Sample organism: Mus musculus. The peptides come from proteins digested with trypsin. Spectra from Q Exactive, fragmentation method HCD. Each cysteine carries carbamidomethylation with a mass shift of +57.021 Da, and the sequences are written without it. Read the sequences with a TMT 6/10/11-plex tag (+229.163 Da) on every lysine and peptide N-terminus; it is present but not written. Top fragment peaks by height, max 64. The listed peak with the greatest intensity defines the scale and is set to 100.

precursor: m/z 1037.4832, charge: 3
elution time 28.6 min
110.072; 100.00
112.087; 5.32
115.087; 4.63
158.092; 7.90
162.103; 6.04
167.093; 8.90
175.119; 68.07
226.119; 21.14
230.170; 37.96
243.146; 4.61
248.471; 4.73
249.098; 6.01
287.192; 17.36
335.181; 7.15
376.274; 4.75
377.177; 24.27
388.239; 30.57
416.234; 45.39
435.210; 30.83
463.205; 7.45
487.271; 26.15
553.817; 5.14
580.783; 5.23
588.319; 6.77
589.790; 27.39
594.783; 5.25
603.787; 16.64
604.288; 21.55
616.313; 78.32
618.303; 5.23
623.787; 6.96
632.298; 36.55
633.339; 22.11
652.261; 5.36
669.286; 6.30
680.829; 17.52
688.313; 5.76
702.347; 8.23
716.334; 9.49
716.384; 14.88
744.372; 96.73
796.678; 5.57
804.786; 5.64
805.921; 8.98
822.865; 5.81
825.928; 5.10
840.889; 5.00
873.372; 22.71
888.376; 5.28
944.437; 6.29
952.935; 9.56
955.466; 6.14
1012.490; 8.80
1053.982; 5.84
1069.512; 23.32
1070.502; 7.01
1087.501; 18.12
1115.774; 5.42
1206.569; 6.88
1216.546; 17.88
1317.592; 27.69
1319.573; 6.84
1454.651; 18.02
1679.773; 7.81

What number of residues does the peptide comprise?
Residues: 28.

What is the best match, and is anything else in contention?
1) GEAEQPGGGGHGPAPQHTETLGFYESDR (99%)

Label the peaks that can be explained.
H immonium 110.072; b5 744.372; b4 616.313; y1 175.119; b2 416.234; tag ion 230.170; b12++ 632.298; a2 388.239; y11 1317.592; b3 487.271; y3 377.177; b10 1069.512; y7 873.372; b11++ M+1 604.288; int. QP 226.119; y9 1087.501; y12 1454.651; y10 1216.546; b13++ 680.829; b1 287.192; b11++ 603.787; y17++ 952.935; b9 1012.490; y1-NH3 158.092; y14 1679.773; int. PGGGGH 463.205; b12-NH3++ 623.787; b11 1206.569; a4 588.319; y5 669.286; b8 955.466; b20-H2O++ 1053.982; y5-NH3 652.261; R-NH3 immonium 112.087; b11-H2O++ 594.783

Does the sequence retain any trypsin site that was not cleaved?
No missed sites.

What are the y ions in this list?
y1, y3, y5, y7, y9, y10, y11, y12, y14 and y17.

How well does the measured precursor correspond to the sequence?
The error is -1.6 ppm, given a calculated m/z of 1037.4849.

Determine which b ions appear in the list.
b1, b2, b3, b4, b5, b8, b9, b10, b11, b12 and b13.